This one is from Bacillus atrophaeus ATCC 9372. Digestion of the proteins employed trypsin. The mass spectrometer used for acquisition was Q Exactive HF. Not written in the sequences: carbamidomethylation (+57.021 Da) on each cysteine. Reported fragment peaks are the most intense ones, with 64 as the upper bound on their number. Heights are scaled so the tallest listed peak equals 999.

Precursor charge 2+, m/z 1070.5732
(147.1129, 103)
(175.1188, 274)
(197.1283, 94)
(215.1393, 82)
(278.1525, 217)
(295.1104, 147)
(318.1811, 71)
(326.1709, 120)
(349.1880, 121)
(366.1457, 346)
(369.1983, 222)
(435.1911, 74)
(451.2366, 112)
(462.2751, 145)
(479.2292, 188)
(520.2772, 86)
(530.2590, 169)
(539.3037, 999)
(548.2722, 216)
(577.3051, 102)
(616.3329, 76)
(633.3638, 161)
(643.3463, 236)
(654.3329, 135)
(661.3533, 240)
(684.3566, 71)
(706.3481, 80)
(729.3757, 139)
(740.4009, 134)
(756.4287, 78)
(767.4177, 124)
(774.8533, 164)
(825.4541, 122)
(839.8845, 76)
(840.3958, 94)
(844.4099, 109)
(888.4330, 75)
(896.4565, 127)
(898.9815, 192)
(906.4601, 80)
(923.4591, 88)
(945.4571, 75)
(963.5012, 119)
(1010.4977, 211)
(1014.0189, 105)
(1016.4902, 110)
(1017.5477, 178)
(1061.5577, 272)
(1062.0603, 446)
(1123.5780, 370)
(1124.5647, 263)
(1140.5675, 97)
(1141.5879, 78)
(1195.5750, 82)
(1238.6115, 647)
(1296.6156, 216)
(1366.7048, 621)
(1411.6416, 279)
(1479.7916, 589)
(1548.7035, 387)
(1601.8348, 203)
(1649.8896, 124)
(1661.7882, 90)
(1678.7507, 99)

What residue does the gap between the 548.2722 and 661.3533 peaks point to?
Taking the difference yields 113.0811, in agreement with leucine or isoleucine (L/I), residue mass 113.0841.

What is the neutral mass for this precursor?
Neutral mass: 2139.132 Da; formula: (m/z − 1.00728) × 2.

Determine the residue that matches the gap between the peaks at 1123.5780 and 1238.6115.
With a residue mass of 115.0269, aspartate (D) matches the gap of 115.0335.

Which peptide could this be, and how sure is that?
- LTEFGIIKDLNEIDGIGHR (0.99)

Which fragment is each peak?
y1 175.1188, y3 369.1983, y5 539.3037, y6 654.3329, y7 767.4177, y8 896.4565, y9 1010.4977, y10 1123.5780, y11 1238.6115, y12 1366.7048, y13 1479.7916, y13++ 740.4009, y15 1649.8896, y15++ 825.4541, y16++ 898.9815, y17++ 963.5012, y18++ 1014.0189, b2 215.1393, b5 548.2722, b6 661.3533, b9 1017.5477, b14 1601.8348, b2-H2O 197.1283, b3-H2O 326.1709, b5-H2O 530.2590, b6-H2O 643.3463, b7-H2O 756.4287, b17-NH3++ 906.4601, a5 520.2772, a6 633.3638, prec-H2O++ 1061.5577, prec-NH3++ 1062.0603, int FGI 318.1811

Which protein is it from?
Acetate kinase (ackA, A0ABN3ZCA5), residues 71 to 89.

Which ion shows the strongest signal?
The peak at m/z 539.3037 comes from y5, that is, the last 5 residues (GIGHR), charge 1+.

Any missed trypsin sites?
Count: 1. Location: after K8.

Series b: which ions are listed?
b2, b5, b6, b9 and b14.